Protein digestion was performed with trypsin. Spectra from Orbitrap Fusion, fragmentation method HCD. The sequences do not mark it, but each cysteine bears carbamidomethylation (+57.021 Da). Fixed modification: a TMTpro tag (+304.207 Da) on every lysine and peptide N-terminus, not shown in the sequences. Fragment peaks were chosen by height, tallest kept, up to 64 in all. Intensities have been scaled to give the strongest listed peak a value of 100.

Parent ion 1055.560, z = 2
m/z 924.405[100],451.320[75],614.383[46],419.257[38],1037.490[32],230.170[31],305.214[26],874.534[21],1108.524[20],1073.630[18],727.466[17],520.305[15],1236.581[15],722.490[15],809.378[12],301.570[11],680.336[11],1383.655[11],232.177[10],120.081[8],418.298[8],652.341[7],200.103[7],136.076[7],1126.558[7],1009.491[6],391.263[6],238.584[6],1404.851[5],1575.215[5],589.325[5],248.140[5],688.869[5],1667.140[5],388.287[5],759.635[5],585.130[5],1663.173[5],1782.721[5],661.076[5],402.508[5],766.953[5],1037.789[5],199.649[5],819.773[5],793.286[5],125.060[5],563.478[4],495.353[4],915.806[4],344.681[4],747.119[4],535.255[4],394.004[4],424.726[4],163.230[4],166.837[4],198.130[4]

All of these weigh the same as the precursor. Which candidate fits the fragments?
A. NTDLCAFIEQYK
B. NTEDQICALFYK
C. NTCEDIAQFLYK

Choice C (NTCEDIAQFLYK).

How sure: firm
Annotated peaks: y1+ at 451.320, y2+ at 614.383, y3+ at 727.466, y4+ at 874.534, y6+ at 1073.630, b1+ at 419.257, b2+ at 520.305, b3+ at 680.336, b4+ at 809.378, b5+ at 924.405, b6+ at 1037.490, b7+ at 1108.524, b8+ at 1236.581, b9+ at 1383.655, a1+ at 391.263, a3+ at 652.341, a6+ at 1009.491, internal-AQ at 200.103, F immonium at 120.081, Y immonium at 136.076, whole tag at 305.214